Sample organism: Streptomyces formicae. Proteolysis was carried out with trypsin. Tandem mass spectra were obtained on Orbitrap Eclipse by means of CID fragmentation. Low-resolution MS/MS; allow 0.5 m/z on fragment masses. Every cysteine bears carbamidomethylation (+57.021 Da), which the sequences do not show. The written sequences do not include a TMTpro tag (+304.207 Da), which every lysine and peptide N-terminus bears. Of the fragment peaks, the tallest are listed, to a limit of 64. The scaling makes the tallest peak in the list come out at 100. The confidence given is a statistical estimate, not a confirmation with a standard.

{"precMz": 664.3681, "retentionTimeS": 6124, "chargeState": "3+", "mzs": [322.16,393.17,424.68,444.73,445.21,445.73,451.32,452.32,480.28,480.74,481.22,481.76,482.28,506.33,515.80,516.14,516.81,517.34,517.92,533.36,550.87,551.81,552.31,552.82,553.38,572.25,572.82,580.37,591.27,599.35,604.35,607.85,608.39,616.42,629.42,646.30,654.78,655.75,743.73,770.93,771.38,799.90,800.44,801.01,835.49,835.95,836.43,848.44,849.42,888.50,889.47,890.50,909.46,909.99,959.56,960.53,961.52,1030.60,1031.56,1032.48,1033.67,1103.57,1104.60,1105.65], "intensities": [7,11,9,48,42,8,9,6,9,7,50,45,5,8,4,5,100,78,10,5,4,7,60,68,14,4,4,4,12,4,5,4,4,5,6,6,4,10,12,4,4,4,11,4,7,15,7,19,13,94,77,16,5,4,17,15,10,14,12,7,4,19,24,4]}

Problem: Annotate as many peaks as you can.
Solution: y2 = 322.16, y3 = 393.17, y4 = 506.33, y8 = 888.50, y8++ = 444.73, y9 = 959.56, y9++ = 480.28, y10 = 1030.60, y10++ = 515.80, y11++ = 572.25, b2 = 533.36, b4 = 848.44, b4++ = 424.68, b6++ = 516.81, b7 = 1103.57, b7++ = 552.31, b11++ = 743.73, b12++ = 799.90, b13++ = 835.95, b4 iso1 = 849.42

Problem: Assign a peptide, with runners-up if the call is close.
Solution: DIEWLAAPEGVLAFR - confident

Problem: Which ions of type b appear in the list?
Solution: b2, b4, b6, b7, b11, b12 and b13.

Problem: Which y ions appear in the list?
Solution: y2, y3, y4, y8, y9, y10 and y11.

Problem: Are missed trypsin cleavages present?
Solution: No missed cleavages.